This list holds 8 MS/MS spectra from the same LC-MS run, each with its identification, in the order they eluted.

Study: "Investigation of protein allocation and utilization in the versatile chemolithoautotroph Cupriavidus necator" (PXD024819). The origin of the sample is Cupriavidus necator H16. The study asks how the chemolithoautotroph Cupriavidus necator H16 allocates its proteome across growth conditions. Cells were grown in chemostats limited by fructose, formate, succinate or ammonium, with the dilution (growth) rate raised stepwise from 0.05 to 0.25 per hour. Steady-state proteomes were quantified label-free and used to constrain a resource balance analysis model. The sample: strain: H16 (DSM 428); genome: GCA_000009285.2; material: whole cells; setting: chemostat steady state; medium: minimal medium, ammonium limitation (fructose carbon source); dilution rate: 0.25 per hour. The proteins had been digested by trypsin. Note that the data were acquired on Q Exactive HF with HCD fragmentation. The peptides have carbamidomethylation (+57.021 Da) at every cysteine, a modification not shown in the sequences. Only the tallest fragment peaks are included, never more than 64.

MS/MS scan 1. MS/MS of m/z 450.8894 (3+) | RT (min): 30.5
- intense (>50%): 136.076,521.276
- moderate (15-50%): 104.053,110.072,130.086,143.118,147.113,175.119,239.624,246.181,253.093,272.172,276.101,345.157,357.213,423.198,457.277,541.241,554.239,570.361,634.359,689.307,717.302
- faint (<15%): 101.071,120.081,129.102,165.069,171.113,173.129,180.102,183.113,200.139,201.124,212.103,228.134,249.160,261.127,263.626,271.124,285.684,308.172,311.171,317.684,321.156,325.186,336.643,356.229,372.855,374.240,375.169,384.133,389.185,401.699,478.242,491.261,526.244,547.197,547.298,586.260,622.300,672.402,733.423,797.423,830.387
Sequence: GIHDMYLM[Oxidation]QVK
Estimated probability: 0.99
Modifications: oxidation on M8; Mass error: -0.6 ppm; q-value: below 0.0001; Taxon: Cupriavidus necator; Observed mass: 1349.646 Da; Order not shown by the fragments: G1-I2
Labelled peaks:
- immonium Q, 101.071
- immonium M, 104.053
- immonium H, 110.072
- y1-H2O, 129.102
- y1-NH3, 130.086
- immonium Y, 136.076
- a2, 143.118
- y1, 147.113
- b2, 171.113
- QV-CO internal, 200.139
- b4^2, 212.103
- QV internal, 228.134
- y2, 246.181
- HD internal, 253.093
- LM[Oxidation] internal, 261.127
- M[Oxidation]Q internal, 276.101
- y5-CH4SO^2, 285.684
- b3, 308.172
- y5^2, 317.684
- y3-H2O, 356.229
- y3-NH3, 357.213
- y3, 374.240
- M[Oxidation]QV internal, 375.169
- HDM internal, 384.133
- LM[Oxidation]Q internal, 389.185
- b4, 423.198
- y4-CH4SO, 457.277
- y4, 521.276
- a5, 526.244
- HDMY internal, 547.197
- b5, 554.239
- y5-CH4SO, 570.361
- y5, 634.359
- a6, 689.307
- b6, 717.302
- y6-CH4SO, 733.423
- y6, 797.423
- b7, 830.387

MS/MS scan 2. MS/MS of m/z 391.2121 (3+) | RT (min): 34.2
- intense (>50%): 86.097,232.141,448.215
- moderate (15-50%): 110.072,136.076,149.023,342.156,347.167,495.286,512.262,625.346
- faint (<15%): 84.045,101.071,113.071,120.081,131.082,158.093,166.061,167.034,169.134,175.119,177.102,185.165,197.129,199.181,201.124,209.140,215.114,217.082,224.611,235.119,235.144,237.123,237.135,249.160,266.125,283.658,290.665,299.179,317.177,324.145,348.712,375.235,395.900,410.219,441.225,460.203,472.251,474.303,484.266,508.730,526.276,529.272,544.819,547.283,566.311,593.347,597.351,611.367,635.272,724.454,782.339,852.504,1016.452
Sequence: GFHVALVTDGR
Estimated probability: 0.99
Modifications: none; Mass error: -0.1 ppm; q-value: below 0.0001; Taxon: Cupriavidus necator; Observed mass: 1170.614 Da; Order not shown by the fragments: G1-F2
Labelled peaks:
- immonium L/I, 86.097
- immonium H, 110.072
- immonium F, 120.081
- y1-NH3, 158.093
- y1, 175.119
- a2, 177.102
- VT internal, 201.124
- HV-CO internal, 209.140
- y2-NH3, 215.114
- TD internal, 217.082
- y4^2, 224.611
- y2, 232.141
- HV internal, 237.135
- b3-H2O, 324.145
- b3, 342.156
- y3, 347.167
- b4, 441.225
- y4, 448.215
- y9^2, 484.266
- b5, 512.262
- y5-H2O, 529.272
- y5, 547.283
- a6, 597.351
- b6, 625.346

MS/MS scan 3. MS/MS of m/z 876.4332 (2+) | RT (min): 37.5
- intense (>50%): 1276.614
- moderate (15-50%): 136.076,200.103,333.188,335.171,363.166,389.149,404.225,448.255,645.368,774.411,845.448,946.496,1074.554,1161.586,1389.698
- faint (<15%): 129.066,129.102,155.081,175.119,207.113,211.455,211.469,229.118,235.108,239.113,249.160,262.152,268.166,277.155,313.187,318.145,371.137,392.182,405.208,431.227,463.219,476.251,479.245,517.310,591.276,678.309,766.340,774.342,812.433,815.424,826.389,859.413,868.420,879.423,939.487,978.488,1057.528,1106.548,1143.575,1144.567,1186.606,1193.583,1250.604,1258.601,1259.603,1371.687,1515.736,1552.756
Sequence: GAAYIDSQTAEQIAASR
Estimated probability: 0.99
Modifications: none; Mass error: +1.9 ppm; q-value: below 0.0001; Taxon: Cupriavidus necator; Observed mass: 1750.852 Da; Order not shown by the fragments: G1-A2
Labelled peaks:
- b2, 129.066
- immonium Y, 136.076
- y1, 175.119
- b3, 200.103
- AY-CO internal, 207.113
- ID internal, 229.118
- AY internal, 235.108
- YI-CO internal, 249.160
- y2, 262.152
- YI internal, 277.155
- QIA internal, 313.187
- y3, 333.188
- a4, 335.171
- b4, 363.166
- YID internal, 392.182
- y4, 404.225
- a5, 448.255
- AYID internal, 463.219
- b5, 476.251
- y5, 517.310
- b6, 591.276
- y6, 645.368
- b7, 678.309
- y7, 774.411
- y8, 845.448
- y9, 946.496
- y10-NH3, 1057.528
- y10, 1074.554
- y11-H2O, 1143.575
- y11-NH3, 1144.567
- y11, 1161.586
- y12-H2O, 1258.601
- y12-H2O iso1, 1259.603
- y12, 1276.614
- y13-H2O, 1371.687
- y13, 1389.698
- y14, 1552.756

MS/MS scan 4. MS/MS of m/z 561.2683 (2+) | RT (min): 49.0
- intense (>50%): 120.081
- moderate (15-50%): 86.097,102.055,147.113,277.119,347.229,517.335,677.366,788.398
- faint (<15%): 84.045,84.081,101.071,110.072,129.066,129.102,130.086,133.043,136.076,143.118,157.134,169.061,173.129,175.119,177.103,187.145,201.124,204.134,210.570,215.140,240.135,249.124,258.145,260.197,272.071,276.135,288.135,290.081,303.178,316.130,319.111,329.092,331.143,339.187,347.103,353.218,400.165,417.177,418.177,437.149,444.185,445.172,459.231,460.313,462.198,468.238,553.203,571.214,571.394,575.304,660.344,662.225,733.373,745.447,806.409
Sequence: [Gln->pyro-Glu]-QGFECGLSIK
Estimated probability: 0.99
Modifications: cyclisation to pyroglutamate on the N-terminus; Mass error: -0.2 ppm; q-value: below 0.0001; Taxon: Cupriavidus necator; Observed mass: 1120.522 Da; Order not shown by the fragments: Q1-G2
Labelled peaks:
- a1, 84.045
- immonium K-NH3, 84.081
- immonium L/I, 86.097
- immonium Q, 101.071
- immonium E, 102.055
- immonium F, 120.081
- y1-H2O, 129.102
- y1-NH3, 130.086
- immonium C(cam), 133.043
- y1, 147.113
- b2, 169.061
- LS-CO internal, 173.129
- LS internal, 201.124
- GLS-H2O internal, 240.135
- FE-CO internal, 249.124
- GLS internal, 258.145
- y2, 260.197
- EC-H2O internal, 272.071
- FE internal, 277.119
- a3, 288.135
- EC internal, 290.081
- b3, 316.130
- ECG-H2O internal, 329.092
- CGL internal, 331.143
- y6^2, 339.187
- ECG internal, 347.103
- y3, 347.229
- a4, 417.177
- CGLS internal, 418.177
- FEC internal, 437.149
- b4, 445.172
- y4, 460.313
- y8-H2O^2, 468.238
- y5, 517.335
- y6-NH3, 660.344
- b6, 662.225
- y6, 677.366
- y7-H2O, 788.398
- y7, 806.409

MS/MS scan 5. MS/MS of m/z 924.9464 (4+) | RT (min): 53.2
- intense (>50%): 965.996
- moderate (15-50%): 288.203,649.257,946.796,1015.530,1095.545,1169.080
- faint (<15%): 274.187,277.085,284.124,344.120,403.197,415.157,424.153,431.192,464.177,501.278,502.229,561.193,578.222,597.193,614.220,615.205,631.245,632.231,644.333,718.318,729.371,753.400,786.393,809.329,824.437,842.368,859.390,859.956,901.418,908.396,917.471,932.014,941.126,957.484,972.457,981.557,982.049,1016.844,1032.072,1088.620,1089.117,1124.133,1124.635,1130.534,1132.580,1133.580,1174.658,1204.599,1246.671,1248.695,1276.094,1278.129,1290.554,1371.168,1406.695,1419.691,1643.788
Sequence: SFNDNAPIPGEFAFCVPDAAAHVALSNNRNPDLR
Estimated probability: 0.90
Modifications: only the fixed ones; Mass error: +0.7 ppm; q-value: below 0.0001; Taxon: Cupriavidus necator; Observed mass: 3695.756 Da; Order not shown by the fragments: S1-D4, P7-I8, G10-E11, H22-D32, L33-R34
Labelled peaks:
- PGE internal, 284.124
- y2, 288.203
- NDN internal, 344.120
- NDNA internal, 415.157
- PGEF internal, 431.192
- b4, 464.177
- PGEFA internal, 502.229
- b5-NH3, 561.193
- b5, 578.222
- b6-H2O, 631.245
- b6-NH3, 632.231
- y18^3, 644.333
- b6, 649.257
- y13^2, 753.400
- y15^2, 824.437
- b8-NH3, 842.368
- b8, 859.390
- y16^2, 859.956
- y17^2, 917.471
- y26^3, 946.796
- y18-NH3^2, 957.484
- y18^2, 965.996
- y19^2, 1015.530
- y28^3, 1016.844
- y20^2, 1095.545
- y21^2, 1169.080
- y22^2, 1204.599
- y23^2, 1278.129
- y25^2, 1371.168
- y26^2, 1419.691

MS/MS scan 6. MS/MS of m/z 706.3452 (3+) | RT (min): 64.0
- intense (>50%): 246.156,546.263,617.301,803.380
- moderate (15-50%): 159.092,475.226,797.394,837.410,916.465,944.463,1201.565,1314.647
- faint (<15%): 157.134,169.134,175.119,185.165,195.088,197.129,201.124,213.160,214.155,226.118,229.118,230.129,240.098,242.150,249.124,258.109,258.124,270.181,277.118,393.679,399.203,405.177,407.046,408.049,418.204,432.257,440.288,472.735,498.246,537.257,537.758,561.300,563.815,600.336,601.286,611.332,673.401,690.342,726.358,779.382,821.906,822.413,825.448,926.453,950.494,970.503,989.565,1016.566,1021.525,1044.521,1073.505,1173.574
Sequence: GHGFVLDAFEQIWAAGGDAR
Estimated probability: 0.99
Modifications: none; Mass error: +0.5 ppm; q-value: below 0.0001; Taxon: Cupriavidus necator; Observed mass: 2116.014 Da; Order not shown by the fragments: G1-H2, G3-V5, G17-D18
Labelled peaks:
- immonium W, 159.092
- y1, 175.119
- VL-CO internal, 185.165
- b2, 195.088
- LD-CO internal, 201.124
- VL internal, 213.160
- QI-CO internal, 214.155
- LD internal, 229.118
- WA-CO internal, 230.129
- EQ-H2O internal, 240.098
- QI internal, 242.150
- y2, 246.156
- FE-CO internal, 249.124
- EQ internal, 258.109
- WA internal, 258.124
- FE internal, 277.118
- y8-NH3^2, 393.679
- b8^2, 399.203
- FEQ internal, 405.177
- y4, 418.204
- b9^2, 472.735
- y5, 475.226
- b5, 498.246
- b10^2, 537.257
- b10^2 iso1, 537.758
- y6, 546.263
- b11^2, 601.286
- b6, 611.332
- y7, 617.301
- b7, 726.358
- b8-H2O, 779.382
- b8, 797.394
- y8, 803.380
- b15^2, 821.906
- b15^2 iso1, 822.413
- y9, 916.465
- b9-H2O, 926.453
- b9, 944.463
- y10, 1044.521
- b10, 1073.505
- y11, 1173.574
- b11, 1201.565
- b12, 1314.647

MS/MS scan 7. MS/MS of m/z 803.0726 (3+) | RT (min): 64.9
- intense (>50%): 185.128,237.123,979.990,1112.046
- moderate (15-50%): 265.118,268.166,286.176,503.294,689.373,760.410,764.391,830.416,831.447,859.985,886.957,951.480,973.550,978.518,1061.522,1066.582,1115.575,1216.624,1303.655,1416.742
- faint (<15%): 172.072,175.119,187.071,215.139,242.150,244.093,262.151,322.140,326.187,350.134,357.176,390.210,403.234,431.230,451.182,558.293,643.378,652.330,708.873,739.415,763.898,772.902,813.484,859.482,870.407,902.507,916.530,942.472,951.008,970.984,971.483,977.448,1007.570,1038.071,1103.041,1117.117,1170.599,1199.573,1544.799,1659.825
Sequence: AITYGELDQLSTHFAAWLQSR
Estimated probability: 0.99
Modifications: none; Mass error: -0.3 ppm; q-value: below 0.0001; Taxon: Cupriavidus necator; Observed mass: 2406.196 Da; Order not shown by the fragments: A1-I2
Labelled peaks:
- y1, 175.119
- b2, 185.128
- GE internal, 187.071
- IT internal, 215.139
- TY-CO internal, 237.123
- QL internal, 242.150
- DQ internal, 244.093
- y2, 262.151
- TY internal, 265.118
- b3-H2O, 268.166
- b3, 286.176
- TYG internal, 322.140
- YGE internal, 350.134
- LDQ internal, 357.176
- y3, 390.210
- b4-H2O, 431.230
- TYGE internal, 451.182
- y4, 503.294
- y9^2, 558.293
- y11^2, 652.330
- y5, 689.373
- y12^2, 708.873
- y6, 760.410
- y13-H2O^2, 763.898
- y13-NH3^2, 764.391
- y13^2, 772.902
- y14^2, 830.416
- y7, 831.447
- y15^2, 886.957
- y16-H2O^2, 942.472
- y16^2, 951.480
- y17-H2O^2, 970.984
- y17-NH3^2, 971.483
- y8, 978.518
- y17^2, 979.990
- y18^2, 1061.522
- y19-H2O^2, 1103.041
- y19^2, 1112.046
- y9, 1115.575
- y10, 1216.624
- y11, 1303.655
- y12, 1416.742
- y13, 1544.799
- y14, 1659.825

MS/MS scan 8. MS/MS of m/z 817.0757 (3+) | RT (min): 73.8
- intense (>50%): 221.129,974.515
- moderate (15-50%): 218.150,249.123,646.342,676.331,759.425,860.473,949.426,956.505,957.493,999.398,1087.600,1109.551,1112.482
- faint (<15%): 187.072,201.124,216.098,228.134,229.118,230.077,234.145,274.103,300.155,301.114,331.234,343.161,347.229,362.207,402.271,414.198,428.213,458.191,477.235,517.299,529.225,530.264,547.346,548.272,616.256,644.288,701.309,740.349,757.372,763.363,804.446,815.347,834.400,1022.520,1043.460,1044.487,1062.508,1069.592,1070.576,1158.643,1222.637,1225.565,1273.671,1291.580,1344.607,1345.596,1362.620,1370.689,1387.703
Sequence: TFLDAQSADLNDAINTLEDAIAK
Estimated probability: 0.99
Modifications: none; Mass error: +1.3 ppm; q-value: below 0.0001; Taxon: Cupriavidus necator; Observed mass: 2448.205 Da; Order not shown by the fragments: T1-F2, A22-K23
Labelled peaks:
- DA internal, 187.072
- y2-NH3, 201.124
- QS internal, 216.098
- y2, 218.150
- a2, 221.129
- LN internal, 228.134
- LD internal, 229.118
- ND internal, 230.077
- b2, 249.123
- SAD internal, 274.103
- LDA internal, 300.155
- NDA internal, 301.114
- y3, 331.234
- DLN internal, 343.161
- b3, 362.207
- y4, 402.271
- ADLN internal, 414.198
- LDAQ internal, 428.213
- DLND internal, 458.191
- b4, 477.235
- y5, 517.299
- b5-H2O, 530.264
- b5, 548.272
- y6, 646.342
- b6, 676.331
- y7, 759.425
- b7, 763.363
- b8, 834.400
- y8, 860.473
- b9, 949.426
- y9-H2O, 956.505
- y9-NH3, 957.493
- y9, 974.515
- b10, 1062.508
- y10-H2O, 1069.592
- y10-NH3, 1070.576
- y10, 1087.600
- y11, 1158.643
- y12, 1273.671
- b12, 1291.580
- b13-H2O, 1344.607
- b13-NH3, 1345.596
- b13, 1362.620
- y13-NH3, 1370.689
- y13, 1387.703